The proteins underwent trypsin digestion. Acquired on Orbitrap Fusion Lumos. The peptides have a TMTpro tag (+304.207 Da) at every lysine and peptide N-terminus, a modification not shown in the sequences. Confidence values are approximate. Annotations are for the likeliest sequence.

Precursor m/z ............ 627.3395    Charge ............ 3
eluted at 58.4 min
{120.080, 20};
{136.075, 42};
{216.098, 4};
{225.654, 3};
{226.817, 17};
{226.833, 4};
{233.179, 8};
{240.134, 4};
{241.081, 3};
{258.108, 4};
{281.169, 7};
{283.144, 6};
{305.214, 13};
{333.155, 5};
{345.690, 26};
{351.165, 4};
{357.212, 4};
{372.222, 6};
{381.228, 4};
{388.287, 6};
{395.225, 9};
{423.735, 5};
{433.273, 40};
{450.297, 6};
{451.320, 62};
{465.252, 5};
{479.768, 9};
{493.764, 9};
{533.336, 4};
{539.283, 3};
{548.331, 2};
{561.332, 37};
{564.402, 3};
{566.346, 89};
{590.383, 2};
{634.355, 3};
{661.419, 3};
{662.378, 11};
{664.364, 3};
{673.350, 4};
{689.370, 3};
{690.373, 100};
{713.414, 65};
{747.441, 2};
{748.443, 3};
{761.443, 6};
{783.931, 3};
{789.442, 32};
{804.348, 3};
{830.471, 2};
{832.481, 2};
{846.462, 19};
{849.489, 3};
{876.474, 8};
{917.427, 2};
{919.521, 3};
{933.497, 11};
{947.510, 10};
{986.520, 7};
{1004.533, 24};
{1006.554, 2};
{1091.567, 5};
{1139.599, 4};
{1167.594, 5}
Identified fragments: 451.320 y1 +K, 566.346 y2 +D, 713.414 y3 +F, 357.212 y3²⁺, 876.474 y4 +Y, 933.497 y5 +G, 1091.567 y7 +GT, 433.273 b1 +Q, 561.332 b2 +Q, 690.373 b3 +E, 789.442 b4 +V, 846.462 b5 +G, 947.510 b6 +T, 1004.533 b7 +G, 1167.594 b8 +Y, 548.331 y2-H2O, 673.350 b3-NH3, 986.520 b7-H2O, 533.336 a2, 662.378 a3, 761.443 a4, 919.521 a6, 1139.599 a8, 216.098 int(GTG), 258.108 int(QE), 120.080 immonium F, 136.075 immonium Y, 305.214 tag ion
Peptide candidates:
#1 QQEVGTGYFDK (very strong)
Formula: C72[13C]14H132N16[15N]4O26
Monoisotopic mass: 1878.9973 Da
Mass error: -0.3 ppm
Explained intensity: 77%
Measured neutral mass: 1878.997 Da
Termini: one end was not made by the enzyme
Order not fixed by the main ion series: none